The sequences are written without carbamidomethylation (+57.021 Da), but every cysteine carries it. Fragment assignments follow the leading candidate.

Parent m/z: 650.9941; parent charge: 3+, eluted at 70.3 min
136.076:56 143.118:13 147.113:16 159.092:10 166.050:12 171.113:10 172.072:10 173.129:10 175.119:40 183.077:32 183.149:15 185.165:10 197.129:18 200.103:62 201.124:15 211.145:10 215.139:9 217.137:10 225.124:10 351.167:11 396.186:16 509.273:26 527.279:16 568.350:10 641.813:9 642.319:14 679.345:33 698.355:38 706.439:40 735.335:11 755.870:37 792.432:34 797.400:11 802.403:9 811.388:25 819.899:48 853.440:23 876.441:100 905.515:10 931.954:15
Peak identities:
m/z 175.119: y1+
m/z 183.077: b2-NH3+
m/z 200.103: b2+
m/z 527.279: y8++
m/z 641.813: y10++
m/z 642.319: y10++ isotope
m/z 679.345: y5+
m/z 698.355: y11++
m/z 755.870: y12++
m/z 811.388: y13-NH3++
m/z 819.899: y13++
m/z 876.441: y14++
m/z 931.954: y15-NH3++
Call: AQLQDLNDRFAS(fo)FIER
Probability correct: 85%
Other contenders: something unlisted (prob. 15%)
Modifications: formylation on S12
Elemental formula: C85H131N25O28
Mass error: +0.5 ppm
Explained intensity: 52%
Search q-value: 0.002

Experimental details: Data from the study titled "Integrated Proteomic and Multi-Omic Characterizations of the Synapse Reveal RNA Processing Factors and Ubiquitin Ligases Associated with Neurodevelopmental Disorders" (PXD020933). Species in the dataset: Homo sapiens and Mus musculus. Sample details: strain: hiPSC-derived induced neurons; material: induced neurons; time: 3 weeks; extract: postsynaptic density fraction. Protein cleavage by trypsin. Instrument used: Q Exactive. Fragmentation used: HCD.